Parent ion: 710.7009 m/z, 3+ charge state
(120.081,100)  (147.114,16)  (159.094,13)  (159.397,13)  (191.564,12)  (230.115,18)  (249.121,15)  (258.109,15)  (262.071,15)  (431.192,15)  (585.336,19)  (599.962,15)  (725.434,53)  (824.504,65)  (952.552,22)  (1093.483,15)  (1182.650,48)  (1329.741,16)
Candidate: [-17.0265]-QAFTQEIFTEQVVTAHAVK
Posterior probability: 90%
Modified residues: cyclisation to pyroglutamate on the N-terminus; Calculated monoisotopic mass: 2129.0793 Da; Matched intensity: 76%; Precursor neutral mass: 2129.081 Da; Order taken from the database: Q1-T4, Q5-I7, T9-E10, V13-V18
Interpreted peaks: 120.081 F immonium, 147.114 y(1), 230.115 internal TQ, 258.109 internal QE, 431.192 b(4), 725.434 y(7), 824.504 y(8), 952.552 y(9), 1182.650 y(11), 1329.741 y(12)

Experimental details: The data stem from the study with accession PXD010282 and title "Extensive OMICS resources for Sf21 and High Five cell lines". The study covers Spodoptera frugiperda and Trichoplusia ni. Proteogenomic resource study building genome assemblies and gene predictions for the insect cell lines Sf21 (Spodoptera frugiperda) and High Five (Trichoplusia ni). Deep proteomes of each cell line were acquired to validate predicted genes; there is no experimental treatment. Experimental condition: strain: High Five; material: cells; extract: tryptic peptides, high pH reversed-phase prefractionated; method: MaxQuant Andromeda peak list, HCD FTMS. Proteins were subjected to digestion with trypsin. Fragments with a clear isotope pattern were recalculated as singly charged ions.